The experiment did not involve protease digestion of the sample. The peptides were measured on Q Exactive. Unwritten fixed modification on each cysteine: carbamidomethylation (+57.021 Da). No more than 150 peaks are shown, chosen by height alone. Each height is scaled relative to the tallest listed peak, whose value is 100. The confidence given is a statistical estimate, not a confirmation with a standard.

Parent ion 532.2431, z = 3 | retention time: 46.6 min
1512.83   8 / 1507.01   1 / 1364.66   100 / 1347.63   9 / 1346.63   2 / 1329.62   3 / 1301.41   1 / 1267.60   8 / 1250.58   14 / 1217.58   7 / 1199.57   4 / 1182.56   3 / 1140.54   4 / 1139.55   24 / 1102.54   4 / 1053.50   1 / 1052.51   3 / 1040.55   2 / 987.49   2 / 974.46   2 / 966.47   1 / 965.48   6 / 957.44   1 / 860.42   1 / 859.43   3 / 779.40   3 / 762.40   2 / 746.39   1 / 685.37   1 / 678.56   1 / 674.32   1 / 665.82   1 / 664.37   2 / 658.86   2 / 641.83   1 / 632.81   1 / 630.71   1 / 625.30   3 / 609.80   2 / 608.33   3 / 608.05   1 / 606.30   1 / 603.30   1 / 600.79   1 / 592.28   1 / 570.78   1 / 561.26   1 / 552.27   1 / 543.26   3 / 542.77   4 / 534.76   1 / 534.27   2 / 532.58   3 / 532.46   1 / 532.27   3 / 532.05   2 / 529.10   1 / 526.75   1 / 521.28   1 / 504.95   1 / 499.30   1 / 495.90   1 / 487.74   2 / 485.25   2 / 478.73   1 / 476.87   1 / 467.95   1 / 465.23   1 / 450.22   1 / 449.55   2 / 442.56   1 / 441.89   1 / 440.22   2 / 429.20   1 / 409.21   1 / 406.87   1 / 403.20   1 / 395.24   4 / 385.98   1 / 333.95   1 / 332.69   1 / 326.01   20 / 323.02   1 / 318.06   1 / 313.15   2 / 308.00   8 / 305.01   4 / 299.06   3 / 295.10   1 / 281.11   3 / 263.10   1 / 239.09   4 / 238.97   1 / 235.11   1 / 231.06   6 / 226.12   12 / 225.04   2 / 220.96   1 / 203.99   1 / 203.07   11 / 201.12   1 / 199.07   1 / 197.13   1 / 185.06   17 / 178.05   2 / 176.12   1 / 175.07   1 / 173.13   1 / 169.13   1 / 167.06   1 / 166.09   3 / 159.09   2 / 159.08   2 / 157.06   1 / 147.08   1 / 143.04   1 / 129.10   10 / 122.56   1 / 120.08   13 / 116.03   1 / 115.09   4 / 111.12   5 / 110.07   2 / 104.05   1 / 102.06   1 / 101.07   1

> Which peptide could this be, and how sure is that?
DDPQSSWDRVKDF, very high

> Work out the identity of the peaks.
166.09 = y1; 281.11 = y2; 409.21 = y3; 664.37 = y5; 332.69 = y5^2+; 779.40 = y6; 965.48 = y7; 1052.51 = y8; 526.75 = y8^2+; 1139.55 = y9; 1267.60 = y10; 1364.66 = y11; 231.06 = b2; 263.10 = y2-H2O; 561.26 = y9-H2O^2+; 1250.58 = y10-NH3; 625.30 = y10-H2O^2+; 1346.63 = y11-H2O; 1347.63 = y11-NH3; 674.32 = y11-NH3^2+; 203.07 = a2; 147.08 = int SS-CO; 157.06 = int SS-H2O; 175.07 = int SS; 226.12 = int PQ; 313.15 = int PQS; 499.30 = int DRVK; 101.07 = immonium Q; 120.08 = immonium F; 159.09 = immonium W; 966.47 = y7 isotope; 1053.50 = y8 isotope

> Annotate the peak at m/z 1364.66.
m/z 1364.66 is due to y11, that is, the last 11 residues (PQSSWDRVKDF), charge 1+.

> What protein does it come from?
Apolipoprotein A-I (APOA1, P15497, Bos taurus), residues 25 to 37.

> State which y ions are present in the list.
y1, y2, y3, y5, y6, y7, y8, y9, y10 and y11.